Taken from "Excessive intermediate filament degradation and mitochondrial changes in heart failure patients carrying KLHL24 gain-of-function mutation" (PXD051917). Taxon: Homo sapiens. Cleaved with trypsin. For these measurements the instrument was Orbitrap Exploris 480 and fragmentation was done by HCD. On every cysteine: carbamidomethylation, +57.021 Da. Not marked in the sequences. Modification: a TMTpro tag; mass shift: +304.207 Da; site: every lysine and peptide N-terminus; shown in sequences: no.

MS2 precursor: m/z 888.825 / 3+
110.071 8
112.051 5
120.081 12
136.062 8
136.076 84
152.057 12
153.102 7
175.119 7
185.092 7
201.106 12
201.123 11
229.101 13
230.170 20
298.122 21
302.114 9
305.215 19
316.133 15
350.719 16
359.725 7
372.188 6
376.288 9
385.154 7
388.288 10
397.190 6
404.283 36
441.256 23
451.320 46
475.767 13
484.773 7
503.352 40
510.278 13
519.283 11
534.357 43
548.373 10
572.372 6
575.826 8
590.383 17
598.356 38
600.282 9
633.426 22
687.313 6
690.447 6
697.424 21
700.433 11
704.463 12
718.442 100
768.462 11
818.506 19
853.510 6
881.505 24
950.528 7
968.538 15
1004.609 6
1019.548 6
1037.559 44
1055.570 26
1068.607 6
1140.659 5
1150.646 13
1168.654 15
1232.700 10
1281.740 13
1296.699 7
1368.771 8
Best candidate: VVSQYSSLLSPMSVNAVM(+15.99)K [confident]
Modified residues: oxidation on M18
Theoretical neutral mass: 2663.4523 Da
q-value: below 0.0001
Taxon: Homo sapiens
Neutral mass: 2663.453 Da
Order not shown by the fragments: P11-M12, S13-N15
Assigned peaks: 136.076 = Y immonium, 185.092 = internal SP, 201.106 = internal PM-CO, 201.123 = internal SL, 229.101 = internal PM, 298.122 = internal SPM-H2O, 305.215 = cleaved tag, 316.133 = internal SPM, 372.188 = internal SVNA, 376.288 = a1+, 404.283 = b1+, 451.320 = y1+, 503.352 = b2+, 534.357 = y2-CH4SO+, 572.372 = b3-H2O+, 590.383 = b3+, 598.356 = y2+, 600.282 = internal PMSVNA, 633.426 = y3-CH4SO+, 690.447 = a4+, 697.424 = y3+, 700.433 = b4-H2O+, 704.463 = y4-CH4SO+, 718.442 = b4+, 768.462 = y4+, 818.506 = y5-CH4SO+, 853.510 = a5+, 881.505 = b5+, 950.528 = b6-H2O+, 968.538 = b6+, 1004.609 = y7-CH4SO+, 1037.559 = b7-H2O+, 1055.570 = b7+, 1068.607 = y7+, 1140.659 = a8+, 1150.646 = b8-H2O+, 1168.654 = b8+, 1232.700 = y9-CH4SO+, 1281.740 = b9+, 1296.699 = y9+, 1368.771 = b10+